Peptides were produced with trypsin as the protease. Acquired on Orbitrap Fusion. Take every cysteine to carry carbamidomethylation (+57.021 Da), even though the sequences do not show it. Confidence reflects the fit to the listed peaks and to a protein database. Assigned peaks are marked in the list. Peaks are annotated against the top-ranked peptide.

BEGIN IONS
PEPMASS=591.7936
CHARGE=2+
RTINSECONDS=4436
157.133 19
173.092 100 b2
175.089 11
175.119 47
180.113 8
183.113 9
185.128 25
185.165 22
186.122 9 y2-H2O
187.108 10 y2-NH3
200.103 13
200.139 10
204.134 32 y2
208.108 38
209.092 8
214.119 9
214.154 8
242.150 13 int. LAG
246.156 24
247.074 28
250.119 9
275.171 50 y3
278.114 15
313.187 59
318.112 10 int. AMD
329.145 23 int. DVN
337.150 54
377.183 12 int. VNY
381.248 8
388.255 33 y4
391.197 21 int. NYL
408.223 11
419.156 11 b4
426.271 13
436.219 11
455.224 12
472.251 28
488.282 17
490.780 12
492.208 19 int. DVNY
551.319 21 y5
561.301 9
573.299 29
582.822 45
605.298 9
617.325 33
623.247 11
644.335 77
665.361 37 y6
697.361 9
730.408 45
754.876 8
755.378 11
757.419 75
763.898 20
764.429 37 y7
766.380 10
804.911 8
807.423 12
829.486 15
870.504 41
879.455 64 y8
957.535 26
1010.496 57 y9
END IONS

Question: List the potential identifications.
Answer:
  TAMDVNYLAGK: almost certain, 99%
Looks chimeric with: LAQLLATPEAR, charge 2, m/z 591.85; its peaks: 175.119 y1, 185.128 b2, 246.156 y2, 313.187 b3, 426.271 b4, 472.251 y4, 573.299 y5, 644.335 y6, 757.419 y7, 870.504 y8